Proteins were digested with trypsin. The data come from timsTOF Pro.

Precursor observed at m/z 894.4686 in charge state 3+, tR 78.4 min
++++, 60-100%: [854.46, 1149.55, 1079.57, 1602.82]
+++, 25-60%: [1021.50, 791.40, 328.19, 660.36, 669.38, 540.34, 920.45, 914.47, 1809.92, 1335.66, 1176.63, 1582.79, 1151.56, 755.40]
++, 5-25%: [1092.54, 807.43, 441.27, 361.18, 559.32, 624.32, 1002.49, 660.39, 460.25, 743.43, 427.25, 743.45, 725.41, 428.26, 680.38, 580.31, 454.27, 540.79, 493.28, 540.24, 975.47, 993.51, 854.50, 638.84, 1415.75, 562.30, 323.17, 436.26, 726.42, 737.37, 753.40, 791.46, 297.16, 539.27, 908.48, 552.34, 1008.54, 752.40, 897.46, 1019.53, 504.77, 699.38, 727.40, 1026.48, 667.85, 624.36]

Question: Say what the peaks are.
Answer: 361.18 y(3), 460.25 y(4), 559.32 y(5), 660.36 y(6), 791.40 y(7), 920.45 y(8), 1021.50 y(9), 1092.54 y(10), 1149.55 y(11), 1335.66 y(13), 1602.82 y(16), 914.47 y(19)++, 328.19 b(3), 441.27 b(4), 540.34 b(5), 669.38 b(6), 854.46 b(8), 1008.54 b(10), 1079.57 b(11), 1176.63 b(12), 1809.92 y(19)-H2O, 1415.75 b(15)-H2O, 323.17 internal PGAP, 493.28 internal PGAPVA

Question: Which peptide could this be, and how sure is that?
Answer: VEVIVEGQPGAPVASVGATEMTVVEGR
ID confidence: 0.99

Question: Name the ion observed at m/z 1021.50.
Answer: Assignment for m/z 1021.50: y(9), i.e. the last 9 residues (TEMTVVEGR), charge 1+.

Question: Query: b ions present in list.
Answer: b3, b4, b5, b6, b8, b10, b11 and b12.

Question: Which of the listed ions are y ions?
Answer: y3, y4, y5, y6, y7, y8, y9, y10, y11, y13, y16 and y19.